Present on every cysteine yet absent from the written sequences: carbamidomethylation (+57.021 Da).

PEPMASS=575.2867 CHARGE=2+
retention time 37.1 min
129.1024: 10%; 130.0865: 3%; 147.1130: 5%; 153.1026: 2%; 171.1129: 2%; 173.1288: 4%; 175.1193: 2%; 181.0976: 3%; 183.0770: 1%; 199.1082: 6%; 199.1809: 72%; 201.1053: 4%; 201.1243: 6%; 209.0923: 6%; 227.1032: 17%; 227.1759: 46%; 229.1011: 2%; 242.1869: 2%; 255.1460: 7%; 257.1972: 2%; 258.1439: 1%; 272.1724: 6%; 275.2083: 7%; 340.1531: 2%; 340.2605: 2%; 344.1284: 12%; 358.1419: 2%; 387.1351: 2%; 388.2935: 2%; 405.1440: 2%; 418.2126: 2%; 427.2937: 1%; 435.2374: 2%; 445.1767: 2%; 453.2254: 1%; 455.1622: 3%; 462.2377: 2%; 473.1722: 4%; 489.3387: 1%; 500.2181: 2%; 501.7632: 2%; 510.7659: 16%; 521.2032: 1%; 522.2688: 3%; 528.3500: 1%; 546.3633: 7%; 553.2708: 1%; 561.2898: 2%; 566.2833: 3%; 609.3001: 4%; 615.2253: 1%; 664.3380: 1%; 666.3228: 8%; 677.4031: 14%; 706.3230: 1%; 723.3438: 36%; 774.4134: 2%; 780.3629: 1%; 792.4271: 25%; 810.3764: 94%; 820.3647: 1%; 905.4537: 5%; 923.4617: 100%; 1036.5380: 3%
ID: T[Formyl]PMDMGTIKK (confidence 60%); else [Formyl]-TPMDMGTIKK (confidence 25%)
Positional isomers that this scan does not fully resolve.
Matched peaks for the leading candidate: 923.4617 [y8], 792.4271 [y7], 227.1032 [b2], 510.7659 [y9^2+], 677.4031 [y6], 344.1284 [int(PMD)], 129.1024 [y1-H2O], 275.2083 [y2], 546.3633 [y5], 209.0923 [b2-H2O], 199.1082 [a2], 905.4537 [y8-H2O], 147.1130 [y1], 473.1722 [b4], 455.1622 [b4-H2O], 130.0865 [y1-NH3], 566.2833 [precursor-H2O^2+], 388.2935 [y3], 774.4134 [y7-H2O], 358.1419 [b3], 445.1767 [a4], 405.1440 [int(DMGT)], 257.1972 [y2-H2O], 462.2377 [y8^2+], 501.7632 [y9-H2O^2+], 528.3500 [y5-H2O], 489.3387 [y4]

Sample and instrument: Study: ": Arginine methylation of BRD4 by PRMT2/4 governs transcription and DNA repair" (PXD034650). The origin of the sample is Homo sapiens. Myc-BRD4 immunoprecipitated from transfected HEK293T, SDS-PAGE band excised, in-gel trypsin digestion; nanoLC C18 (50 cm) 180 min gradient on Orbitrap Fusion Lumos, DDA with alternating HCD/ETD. Sample details: strain: HEK293T; material: Myc-BRD4 immunoprecipitate gel band; genotype: overexpression of Myc-BRD4. Cleaved with trypsin. The measurements used Orbitrap Fusion Lumos as the mass spectrometer and HCD for fragmentation.